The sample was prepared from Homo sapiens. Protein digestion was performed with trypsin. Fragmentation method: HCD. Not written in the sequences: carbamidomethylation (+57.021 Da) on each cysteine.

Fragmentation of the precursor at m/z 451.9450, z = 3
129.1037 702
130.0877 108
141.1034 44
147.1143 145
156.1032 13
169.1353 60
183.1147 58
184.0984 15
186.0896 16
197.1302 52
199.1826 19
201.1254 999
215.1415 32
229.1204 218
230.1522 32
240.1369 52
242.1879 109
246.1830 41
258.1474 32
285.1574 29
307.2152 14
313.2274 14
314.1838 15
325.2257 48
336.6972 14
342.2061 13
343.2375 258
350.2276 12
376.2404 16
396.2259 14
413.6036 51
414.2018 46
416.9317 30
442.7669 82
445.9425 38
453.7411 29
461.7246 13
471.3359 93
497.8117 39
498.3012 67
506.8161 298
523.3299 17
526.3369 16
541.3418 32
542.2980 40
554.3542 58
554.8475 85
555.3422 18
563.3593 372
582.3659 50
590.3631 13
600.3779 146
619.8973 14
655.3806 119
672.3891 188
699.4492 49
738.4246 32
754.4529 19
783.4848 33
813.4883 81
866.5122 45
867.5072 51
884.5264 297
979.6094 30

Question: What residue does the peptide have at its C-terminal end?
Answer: Lysine (K).

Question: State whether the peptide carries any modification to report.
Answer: Nope.

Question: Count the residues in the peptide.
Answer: Its length is 12 residues.

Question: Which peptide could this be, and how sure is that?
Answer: {"DLLKANVEKPVK": 0.99}

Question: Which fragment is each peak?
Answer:
a2 201.1254
y1-H2O 129.1037
y10^2 563.3593
y9^2 506.8161
y8 884.5264
y3 343.2375
b2 229.1204
y5 600.3779
y1 147.1143
b6 655.3806
internal-LK 242.1879
y1-NH3 130.0877
y4 471.3359
y10-NH3^2 554.8475
y8^2 442.7669
y7 813.4883
y9-NH3^2 498.3012
internal-PV-CO 169.1353
y10-H2O^2 554.3542
internal-EK-H2O 240.1369
internal-PV 197.1302
y11^3 413.6036
y8-NH3 867.5072
y5-H2O 582.3659
y6 699.4492
y3-H2O 325.2257
internal-ANVE 414.2018
y8-H2O 866.5122
y2 246.1830
y9-H2O^2 497.8117
precursor-H2O^3 445.9425
internal-EK 258.1474
internal-EK-CO 230.1522
b5 541.3418
internal-ANV 285.1574
b7 754.4529
b5-H2O 523.3299
internal-AN 186.0896
internal-KAN 314.1838
y11^2 619.8973
internal-LKA 313.2274
b3 342.2061
y6^2 350.2276